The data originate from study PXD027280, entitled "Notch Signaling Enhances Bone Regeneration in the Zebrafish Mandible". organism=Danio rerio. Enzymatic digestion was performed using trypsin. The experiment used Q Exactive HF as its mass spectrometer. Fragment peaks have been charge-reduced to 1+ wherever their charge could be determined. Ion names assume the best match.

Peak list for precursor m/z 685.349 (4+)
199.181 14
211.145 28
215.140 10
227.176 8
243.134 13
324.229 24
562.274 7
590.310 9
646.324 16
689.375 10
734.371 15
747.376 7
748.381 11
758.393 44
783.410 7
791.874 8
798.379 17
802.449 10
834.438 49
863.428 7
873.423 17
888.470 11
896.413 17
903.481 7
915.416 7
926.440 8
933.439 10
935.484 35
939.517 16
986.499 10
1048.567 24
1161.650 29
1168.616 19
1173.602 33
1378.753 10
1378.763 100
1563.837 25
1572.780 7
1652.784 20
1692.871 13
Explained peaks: 689.375 (y5), 802.449 (y6 +L), 939.517 (y7 +H), 1168.616 (y9 +TQ), 1378.763 (y11 +PL), 1563.837 (y13 +GQ), 1692.871 (y14 +E), 903.481 (y15(2+) +L), 243.134 (b2 +LE), 915.416 (b8-H2O), 215.140 (a2)
Best candidate: LEQTVC(cam)MALEGQPLTQHLHITYR
Reliability: high, 90%
Chemical formula: C119H192N34O36S2; Theoretical neutral mass: 2737.3680 Da; Explained intensity: 31%; Bonds covered: 9 of 22; From protein: Peroxynitrite isomerase THAP4 isoform X1 (thap4, B0S7M2); Location: 144-166; Species: Danio rerio